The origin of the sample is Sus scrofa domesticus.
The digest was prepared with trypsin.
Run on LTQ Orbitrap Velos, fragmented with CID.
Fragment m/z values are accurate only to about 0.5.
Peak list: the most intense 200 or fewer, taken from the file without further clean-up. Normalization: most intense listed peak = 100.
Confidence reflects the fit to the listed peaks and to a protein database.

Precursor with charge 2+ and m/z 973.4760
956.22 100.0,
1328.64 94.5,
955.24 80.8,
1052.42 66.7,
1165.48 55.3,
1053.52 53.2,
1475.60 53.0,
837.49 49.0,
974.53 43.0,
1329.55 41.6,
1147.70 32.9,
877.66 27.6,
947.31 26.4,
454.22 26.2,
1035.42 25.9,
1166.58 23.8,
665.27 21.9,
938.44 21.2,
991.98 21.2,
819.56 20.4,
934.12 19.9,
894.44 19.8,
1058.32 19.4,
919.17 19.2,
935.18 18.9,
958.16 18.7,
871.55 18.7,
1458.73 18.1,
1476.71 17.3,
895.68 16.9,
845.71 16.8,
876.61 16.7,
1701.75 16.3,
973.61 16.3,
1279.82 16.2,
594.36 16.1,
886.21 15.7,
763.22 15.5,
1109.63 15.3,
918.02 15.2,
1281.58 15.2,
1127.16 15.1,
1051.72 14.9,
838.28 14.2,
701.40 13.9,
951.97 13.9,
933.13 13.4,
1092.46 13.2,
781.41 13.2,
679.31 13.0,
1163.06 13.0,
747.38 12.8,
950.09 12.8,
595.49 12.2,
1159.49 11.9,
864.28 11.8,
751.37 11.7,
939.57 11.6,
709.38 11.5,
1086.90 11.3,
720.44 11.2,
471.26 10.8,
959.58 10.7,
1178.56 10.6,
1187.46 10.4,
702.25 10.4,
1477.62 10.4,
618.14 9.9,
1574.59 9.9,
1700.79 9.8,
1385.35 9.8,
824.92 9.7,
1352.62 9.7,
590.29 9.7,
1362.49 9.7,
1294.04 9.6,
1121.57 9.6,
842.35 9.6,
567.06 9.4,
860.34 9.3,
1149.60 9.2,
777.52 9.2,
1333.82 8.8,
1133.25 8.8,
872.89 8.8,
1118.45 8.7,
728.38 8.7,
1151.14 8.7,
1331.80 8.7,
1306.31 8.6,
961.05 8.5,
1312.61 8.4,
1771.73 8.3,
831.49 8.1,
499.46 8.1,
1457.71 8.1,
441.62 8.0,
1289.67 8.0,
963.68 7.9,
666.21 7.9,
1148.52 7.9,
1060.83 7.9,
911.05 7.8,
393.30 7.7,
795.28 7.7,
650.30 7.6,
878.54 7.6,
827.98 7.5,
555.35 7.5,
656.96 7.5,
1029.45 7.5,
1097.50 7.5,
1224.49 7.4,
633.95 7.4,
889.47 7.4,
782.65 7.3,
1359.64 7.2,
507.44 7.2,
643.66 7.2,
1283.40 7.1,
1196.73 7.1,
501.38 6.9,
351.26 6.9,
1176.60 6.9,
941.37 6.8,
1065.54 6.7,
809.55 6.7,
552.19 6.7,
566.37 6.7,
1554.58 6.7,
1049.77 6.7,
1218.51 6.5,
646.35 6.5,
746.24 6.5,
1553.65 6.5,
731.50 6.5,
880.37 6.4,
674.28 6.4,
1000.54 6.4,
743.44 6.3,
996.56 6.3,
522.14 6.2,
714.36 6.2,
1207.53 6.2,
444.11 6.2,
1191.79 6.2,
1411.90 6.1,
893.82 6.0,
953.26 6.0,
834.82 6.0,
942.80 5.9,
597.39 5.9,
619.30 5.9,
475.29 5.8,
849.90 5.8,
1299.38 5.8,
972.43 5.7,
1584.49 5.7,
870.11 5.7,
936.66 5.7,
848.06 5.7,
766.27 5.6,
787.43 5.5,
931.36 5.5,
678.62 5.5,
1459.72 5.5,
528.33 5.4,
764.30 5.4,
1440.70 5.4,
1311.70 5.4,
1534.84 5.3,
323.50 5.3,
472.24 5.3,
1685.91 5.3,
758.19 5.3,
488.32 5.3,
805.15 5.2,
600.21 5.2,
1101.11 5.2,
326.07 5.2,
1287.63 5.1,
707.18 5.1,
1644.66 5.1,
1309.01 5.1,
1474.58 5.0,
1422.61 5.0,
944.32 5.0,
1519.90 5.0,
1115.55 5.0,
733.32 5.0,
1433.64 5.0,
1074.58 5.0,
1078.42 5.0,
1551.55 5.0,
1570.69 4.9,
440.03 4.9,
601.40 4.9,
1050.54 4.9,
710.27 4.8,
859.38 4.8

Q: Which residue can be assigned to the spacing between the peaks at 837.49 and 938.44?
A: Gap 100.95: threonine (T), residue mass 101.05.

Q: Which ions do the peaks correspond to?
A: 393.30 = y3, 594.36 = y5, 665.27 = y6, 837.49 = y8, 938.44 = y9, 1052.42 = y10, 1165.48 = y11, 1328.64 = y12, 1475.60 = y13, 1574.59 = y14, 471.26 = b5, 781.41 = b7, 894.44 = b8, 1109.63 = b10, 1281.58 = b12, 1352.62 = b13, 1553.65 = b15, 1700.79 = b16, 1771.73 = b17, 1035.42 = y10-17, 454.22 = b5-17, 600.21 = b6-18, 1092.46 = b10-17, 1149.60 = b11-17, 1422.61 = b14-17, 590.29 = a6, 666.21 = y6 iso1, 939.57 = y9 iso1, 1053.52 = y10 iso1, 1329.55 = y12 iso1, 1476.71 = y13 iso1, 1554.58 = b15 iso1

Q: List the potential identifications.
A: GVSQVFYLNTGDASNFAR - 99%

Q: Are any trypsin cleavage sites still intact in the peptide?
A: None.